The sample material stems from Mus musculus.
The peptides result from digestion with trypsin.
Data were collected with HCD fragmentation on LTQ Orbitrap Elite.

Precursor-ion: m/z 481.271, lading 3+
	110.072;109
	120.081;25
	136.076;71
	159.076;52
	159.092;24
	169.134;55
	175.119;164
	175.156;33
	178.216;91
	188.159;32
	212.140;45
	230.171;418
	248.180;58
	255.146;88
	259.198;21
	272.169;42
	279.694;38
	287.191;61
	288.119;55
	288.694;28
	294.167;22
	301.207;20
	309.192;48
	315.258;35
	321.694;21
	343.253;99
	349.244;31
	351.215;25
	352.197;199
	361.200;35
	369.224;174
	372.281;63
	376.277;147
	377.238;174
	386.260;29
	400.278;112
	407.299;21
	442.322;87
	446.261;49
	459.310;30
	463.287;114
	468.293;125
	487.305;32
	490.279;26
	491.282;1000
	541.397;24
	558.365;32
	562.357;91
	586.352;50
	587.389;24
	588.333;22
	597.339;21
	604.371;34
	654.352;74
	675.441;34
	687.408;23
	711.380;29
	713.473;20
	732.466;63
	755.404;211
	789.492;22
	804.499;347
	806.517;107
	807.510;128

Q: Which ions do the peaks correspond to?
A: 175.119 = y1, 272.169 = y2, 369.224 = y3, 468.293 = y4, 597.339 = y5, 654.352 = y6, 755.404 = y7, 377.238 = b1, 491.282 = b2, 588.333 = b3, 687.408 = b4, 255.146 = y2-NH3, 351.215 = y3-H2O, 352.197 = y3-NH3, 349.244 = a1, 463.287 = a2, 159.076 = internal TG, 288.119 = internal TGE, 120.081 = Imm-F, 230.171 = whole tag

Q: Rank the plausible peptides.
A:
#1 (tmt)-FNPVTGEVPPR 99%

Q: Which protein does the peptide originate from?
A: Hemopexin (Hpx, Q91X72), residues 208 to 218; it is shared, with other genes numbering 1.

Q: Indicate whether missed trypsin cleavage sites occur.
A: Missed sites: 0.